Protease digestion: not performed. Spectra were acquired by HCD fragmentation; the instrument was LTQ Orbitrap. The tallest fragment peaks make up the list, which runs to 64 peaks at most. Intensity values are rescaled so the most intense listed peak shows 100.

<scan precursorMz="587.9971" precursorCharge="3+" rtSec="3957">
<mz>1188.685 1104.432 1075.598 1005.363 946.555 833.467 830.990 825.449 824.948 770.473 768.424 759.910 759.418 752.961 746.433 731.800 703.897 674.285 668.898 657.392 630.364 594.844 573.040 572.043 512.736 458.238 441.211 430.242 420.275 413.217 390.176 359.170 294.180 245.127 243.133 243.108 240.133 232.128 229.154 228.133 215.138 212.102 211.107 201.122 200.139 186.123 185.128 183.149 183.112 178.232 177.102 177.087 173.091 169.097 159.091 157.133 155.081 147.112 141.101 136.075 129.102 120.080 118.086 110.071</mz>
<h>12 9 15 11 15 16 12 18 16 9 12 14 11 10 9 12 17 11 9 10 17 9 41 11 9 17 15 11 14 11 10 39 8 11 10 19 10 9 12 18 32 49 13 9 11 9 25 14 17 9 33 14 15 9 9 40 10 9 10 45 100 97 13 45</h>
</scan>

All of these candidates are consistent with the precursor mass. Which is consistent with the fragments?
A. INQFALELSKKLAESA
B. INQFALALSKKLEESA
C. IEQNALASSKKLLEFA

A (INQFALELSKKLAESA). Matching the b and y ions to the spectrum gives 11 for A, 8 for B and 2 for C.

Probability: 99%
Fragment matches: Imm-F (120.080), y2 (177.087), a2 (200.139), b2-NH3 (211.107), b2 (228.133), internal-NQF (390.176), y11^2+ (594.844), y12^2+ (630.364), y13^2+ (703.897), y7 (746.433), y14-NH3^2+ (759.418), y15^2+ (824.948), y15^2+ 13C (825.449), y8 (833.467), y9 (946.555), y10 (1075.598), y11 (1188.685)